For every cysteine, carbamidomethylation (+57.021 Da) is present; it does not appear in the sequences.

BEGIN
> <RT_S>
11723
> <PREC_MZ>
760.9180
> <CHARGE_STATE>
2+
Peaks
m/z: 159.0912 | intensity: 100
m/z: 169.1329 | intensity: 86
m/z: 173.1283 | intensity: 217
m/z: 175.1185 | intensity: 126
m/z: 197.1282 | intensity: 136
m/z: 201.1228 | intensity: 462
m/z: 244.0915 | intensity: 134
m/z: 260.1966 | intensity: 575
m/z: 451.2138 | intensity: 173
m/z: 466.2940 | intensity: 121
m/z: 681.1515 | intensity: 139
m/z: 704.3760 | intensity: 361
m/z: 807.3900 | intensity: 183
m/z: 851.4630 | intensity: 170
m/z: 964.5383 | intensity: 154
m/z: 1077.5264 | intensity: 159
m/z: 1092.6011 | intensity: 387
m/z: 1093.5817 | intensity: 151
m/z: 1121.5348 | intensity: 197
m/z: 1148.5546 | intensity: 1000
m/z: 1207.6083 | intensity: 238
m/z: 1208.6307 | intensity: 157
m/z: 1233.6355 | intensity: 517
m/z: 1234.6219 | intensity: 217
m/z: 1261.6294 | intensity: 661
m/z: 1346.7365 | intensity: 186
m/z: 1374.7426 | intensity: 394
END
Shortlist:
#1 LSLDGALDQAAALLK + a sodium ion in place of a proton (+21.982 Da) (site open)	90%
Source protein: NADH-quinone oxidoreductase subunit G (nuoG, Q9I0J6)
Position in protein: 291-305
Species: Pseudomonas aeruginosa
Observed mass: 1519.821 Da
Ions assigned: 173.1283 a2 | 201.1228 b2 | 244.0915 int DGA | 260.1966 y2 | 704.3760 y14^2+ | 807.3900 b8 | 851.4630 y8 | 964.5383 y9 | 1077.5264 b11 | 1092.6011 y11 | 1148.5546 b12 | 1207.6083 y12 | 1233.6355 a13 | 1261.6294 b13 | 1346.7365 a14 | 1374.7426 b14

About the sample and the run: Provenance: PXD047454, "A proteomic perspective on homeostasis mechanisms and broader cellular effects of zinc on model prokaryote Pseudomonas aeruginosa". In terms of species, the sample is from Pseudomonas aeruginosa PAO1. Proteomic study of how zinc availability affects Pseudomonas aeruginosa, comparing cultures grown in M9 minimal medium with or without 14.2 µM added Zn2+. Strain MPAO1 and a cntM knockout unable to make the zinc-complexing metabolite pseudopaline were used, with biological triplicates analysed by both DDA and DIA. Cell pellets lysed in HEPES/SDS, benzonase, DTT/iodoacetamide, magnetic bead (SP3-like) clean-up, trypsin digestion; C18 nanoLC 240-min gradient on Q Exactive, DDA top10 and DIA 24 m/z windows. The enzyme used for digestion was trypsin. MS/MS acquired on Q Exactive.